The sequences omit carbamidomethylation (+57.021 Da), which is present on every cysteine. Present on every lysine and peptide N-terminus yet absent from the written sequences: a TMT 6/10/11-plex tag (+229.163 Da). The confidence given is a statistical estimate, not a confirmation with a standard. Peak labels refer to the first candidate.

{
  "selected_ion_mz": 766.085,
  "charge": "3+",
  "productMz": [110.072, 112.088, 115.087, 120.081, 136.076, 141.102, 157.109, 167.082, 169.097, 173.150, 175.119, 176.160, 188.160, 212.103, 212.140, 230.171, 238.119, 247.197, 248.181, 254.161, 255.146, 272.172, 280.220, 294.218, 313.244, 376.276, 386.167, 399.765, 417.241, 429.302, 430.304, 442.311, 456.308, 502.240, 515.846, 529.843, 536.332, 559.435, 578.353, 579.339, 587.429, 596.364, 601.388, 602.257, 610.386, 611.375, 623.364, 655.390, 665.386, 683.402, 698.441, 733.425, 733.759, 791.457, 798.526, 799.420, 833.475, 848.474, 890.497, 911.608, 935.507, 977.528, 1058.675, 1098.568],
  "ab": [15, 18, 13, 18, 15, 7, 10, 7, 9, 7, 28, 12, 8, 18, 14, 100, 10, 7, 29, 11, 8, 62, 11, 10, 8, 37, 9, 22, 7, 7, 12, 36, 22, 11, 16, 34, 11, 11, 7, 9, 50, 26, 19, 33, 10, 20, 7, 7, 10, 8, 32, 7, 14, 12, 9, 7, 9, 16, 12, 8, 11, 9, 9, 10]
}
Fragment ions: 175.119 is y_1 +R; 272.172 is y_2 +P; 596.364 is y_5 +PAR; 587.429 is b_1 +K; 294.218 is b_1 2+; 798.526 is b_3 +PN; 399.765 is b_3 2+; 911.608 is b_4 +I; 456.308 is b_4 2+; 1058.675 is b_5 +F; 529.843 is b_5 2+; 611.375 is b_6 2+ +Y; 683.402 is b_8 2+ +SG; 157.109 is y_1-H2O; 254.161 is y_2-H2O; 255.146 is y_2-NH3; 579.339 is y_5-NH3; 665.386 is y_6-H3PO4; 833.475 is y_8-H3PO4; 417.241 is y_8-H3PO4 2+; 890.497 is y_9-H3PO4; 977.528 is y_10-H3PO4; 559.435 is a_1; 733.425 is prec-H3PO4 3+; 141.102 is internal PA-CO; 169.097 is internal PA; 212.103 is internal PN; 112.088 is R-NH3 immonium; 120.081 is F immonium; 136.076 is Y immonium; 230.171 is whole tag; 733.759 is prec-H3PO4 3+ iso1
Plausible peptides:
  KPNIFYSGPAS(+79.97)PARPR [99%]
Chemical formula: C96[13C]8H165N26[15N]2O28P | Monoisotopic mass: 2295.2295 Da | Bonds covered: 9 of 15 | Species: Homo sapiens | Precursor neutral mass: 2295.233 Da

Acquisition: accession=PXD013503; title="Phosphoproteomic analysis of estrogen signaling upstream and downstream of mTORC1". The analysed material came from Homo sapiens. Recorded for this sample: strain: MCF-7; material: cells; mixed conditions: estrogen; estrogen plus rapamycin. The instrument was Q Exactive.